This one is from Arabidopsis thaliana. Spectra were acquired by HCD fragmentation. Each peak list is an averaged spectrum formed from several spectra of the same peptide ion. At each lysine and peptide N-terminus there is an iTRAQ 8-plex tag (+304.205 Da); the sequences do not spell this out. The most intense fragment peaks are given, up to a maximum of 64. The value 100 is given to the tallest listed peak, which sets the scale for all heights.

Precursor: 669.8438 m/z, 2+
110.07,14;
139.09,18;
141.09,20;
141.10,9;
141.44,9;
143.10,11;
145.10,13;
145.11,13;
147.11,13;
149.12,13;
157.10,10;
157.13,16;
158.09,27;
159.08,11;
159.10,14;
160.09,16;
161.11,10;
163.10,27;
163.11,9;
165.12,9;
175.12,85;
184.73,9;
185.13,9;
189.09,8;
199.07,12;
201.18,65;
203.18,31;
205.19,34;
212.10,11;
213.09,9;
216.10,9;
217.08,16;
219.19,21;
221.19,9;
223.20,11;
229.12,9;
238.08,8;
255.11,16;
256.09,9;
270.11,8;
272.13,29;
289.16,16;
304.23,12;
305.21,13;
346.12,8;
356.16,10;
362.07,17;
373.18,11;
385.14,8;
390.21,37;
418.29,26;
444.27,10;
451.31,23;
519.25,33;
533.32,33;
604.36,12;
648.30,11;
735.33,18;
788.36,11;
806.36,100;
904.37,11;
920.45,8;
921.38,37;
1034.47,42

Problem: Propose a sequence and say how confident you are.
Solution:
  IDASEETNR [near certain, 99%]

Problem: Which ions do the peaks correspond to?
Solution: {"175.12": "y(1)", "289.16": "y(2)", "390.21": "y(3)", "519.25": "y(4)", "648.30": "y(5)", "735.33": "y(6)", "806.36": "y(7)", "921.38": "y(8)", "418.29": "b(1)", "533.32": "b(2)", "604.36": "b(3)", "158.09": "y(1)-NH3", "272.13": "y(2)-NH3", "373.18": "y(3)-NH3", "788.36": "y(7)-H2O", "904.37": "y(8)-NH3", "159.08": "int(AS)", "189.09": "int(SE-CO)", "199.07": "int(SE-H2O)", "216.10": "int(TN)", "217.08": "int(SE)", "346.12": "int(SEE)", "305.21": "tag ion"}